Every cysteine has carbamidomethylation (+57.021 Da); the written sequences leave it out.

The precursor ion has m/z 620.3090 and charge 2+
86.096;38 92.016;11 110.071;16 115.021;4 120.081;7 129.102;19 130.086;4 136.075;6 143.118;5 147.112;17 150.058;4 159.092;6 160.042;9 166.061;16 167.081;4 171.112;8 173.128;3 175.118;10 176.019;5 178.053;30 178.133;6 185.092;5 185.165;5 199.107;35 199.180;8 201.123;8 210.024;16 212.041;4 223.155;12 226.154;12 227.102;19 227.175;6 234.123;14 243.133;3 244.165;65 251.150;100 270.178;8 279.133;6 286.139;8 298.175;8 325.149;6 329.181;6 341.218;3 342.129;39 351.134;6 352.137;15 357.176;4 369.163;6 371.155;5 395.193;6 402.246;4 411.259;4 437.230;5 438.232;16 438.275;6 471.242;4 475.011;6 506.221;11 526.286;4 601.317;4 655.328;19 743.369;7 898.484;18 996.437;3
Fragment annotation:
147.11	y_1 +K
244.17	y_2 +P
601.32	y_5 +LED
898.48	y_8 +PSL
227.10	b_2 +PE
342.13	b_3 +D
129.10	y_1-H2O
130.09	y_1-NH3
226.15	y_2-H2O
199.11	a_2
298.18	internal PSL
411.26	internal PSLL
471.24	internal LLED
655.33	internal PSLLED
86.10	imm. L/I
Candidates, best first:
1) PEDPSLLEDPK	99%
Mods: none
Mass error: +0.3 ppm
From protein: Aldose reductase-related protein 2 (Akr1b8, P45377)
Position in protein: 223-233
Protein's organism: Mus musculus
Observed mass: 1238.603 Da

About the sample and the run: Sample: Mus musculus. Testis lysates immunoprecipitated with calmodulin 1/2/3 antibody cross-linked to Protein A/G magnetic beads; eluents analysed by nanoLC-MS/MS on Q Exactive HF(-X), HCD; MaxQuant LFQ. Recorded for this sample: strain: C57BL/6J; material: testis; time: 8 weeks of age; extract: calmodulin immunoprecipitation eluate. enzyme=trypsin. Spectrometer: Q Exactive HF. Multiply charged fragments may be listed at their singly charged m/z, since the data were charge-deconvoluted.